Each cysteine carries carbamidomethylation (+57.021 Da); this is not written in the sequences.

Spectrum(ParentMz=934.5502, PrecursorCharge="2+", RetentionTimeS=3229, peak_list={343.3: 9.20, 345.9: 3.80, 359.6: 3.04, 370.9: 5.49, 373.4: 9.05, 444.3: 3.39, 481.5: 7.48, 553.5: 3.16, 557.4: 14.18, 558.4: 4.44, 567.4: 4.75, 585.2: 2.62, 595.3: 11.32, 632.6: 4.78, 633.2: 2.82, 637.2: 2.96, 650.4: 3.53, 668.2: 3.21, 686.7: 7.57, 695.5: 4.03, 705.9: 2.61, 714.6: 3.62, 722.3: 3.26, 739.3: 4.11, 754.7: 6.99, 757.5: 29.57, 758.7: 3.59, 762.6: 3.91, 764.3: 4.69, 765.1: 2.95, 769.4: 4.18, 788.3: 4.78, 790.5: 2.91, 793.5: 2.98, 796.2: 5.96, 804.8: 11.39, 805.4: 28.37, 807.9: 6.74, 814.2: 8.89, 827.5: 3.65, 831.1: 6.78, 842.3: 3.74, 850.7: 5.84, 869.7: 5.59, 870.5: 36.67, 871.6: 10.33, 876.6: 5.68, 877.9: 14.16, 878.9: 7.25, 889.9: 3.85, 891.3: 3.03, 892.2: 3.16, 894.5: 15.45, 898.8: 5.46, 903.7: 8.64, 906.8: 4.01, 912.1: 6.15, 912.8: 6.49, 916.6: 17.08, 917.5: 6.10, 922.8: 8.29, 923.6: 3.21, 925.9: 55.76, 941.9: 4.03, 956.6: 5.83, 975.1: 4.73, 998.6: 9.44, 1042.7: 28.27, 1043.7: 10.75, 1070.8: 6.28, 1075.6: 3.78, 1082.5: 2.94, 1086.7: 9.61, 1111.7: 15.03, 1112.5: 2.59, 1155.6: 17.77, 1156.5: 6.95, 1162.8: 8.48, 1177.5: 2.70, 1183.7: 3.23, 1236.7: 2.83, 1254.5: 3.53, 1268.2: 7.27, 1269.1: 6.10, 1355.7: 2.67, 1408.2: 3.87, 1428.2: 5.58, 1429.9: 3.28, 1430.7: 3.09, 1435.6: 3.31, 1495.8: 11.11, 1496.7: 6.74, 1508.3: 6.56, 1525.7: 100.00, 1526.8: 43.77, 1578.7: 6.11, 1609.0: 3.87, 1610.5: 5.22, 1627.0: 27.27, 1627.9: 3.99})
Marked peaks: {"373.4": "y3 +TPR", "444.3": "y4 +A", "557.4": "y5 +L", "757.5": "y7 +AE", "870.5": "y8 +I", "1042.7": "y10 +TA", "1155.6": "y11 +L", "1525.7": "y14 +PCL", "1627.0": "y15 +T", "814.2": "y15^2", "877.9": "y16^2 +K", "343.3": "b3 +IKT", "998.6": "b9", "1111.7": "b10 +I", "1495.8": "b14", "695.5": "b6-18", "925.9": "precursor-18^2", "558.4": "y5 iso1", "871.6": "y8 iso1", "1043.7": "y10 iso1", "1156.5": "y11 iso1", "1496.7": "b14 iso1", "1526.8": "y14 iso1", "1627.9": "y15 iso1"}
Peptide: IKTPCLLTAIAELATPR
Probability correct: 0.90
Molecular formula: C83H146N22O24S | Error: +13.8 ppm | Explained intensity: 54% | Bonds covered: 10 of 16 | Species: Anaerotignum neopropionicum | Precursor neutral mass: 1867.086 Da | Order taken from the database: P4-L6, T8-A9, A11-E12, T15-R17

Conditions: Organisms in this study: Acetobacterium wieringae and Anaerotignum neopropionicum DSM 3847. Experimental condition: strain: Acetobacterium wieringae strain JM + Anaerotignum neopropionicum DSM 3847; material: cell pellet; treatment: carbon monoxide with 20 mM acetate; medium: basal medium with 1 mM formate, 0.1 g/L yeast extract, 20 mM acetate, CO/N2/CO2 (50:30:20) headspace; time: day 15; extract: SDS lysate, in-gel trypsin digest; fraction: gel slice 2. Digest: trypsin. Fragmentation by CID; spectra measured on LTQ Orbitrap. Fragment masses are of low resolution, good to about 0.5 m/z.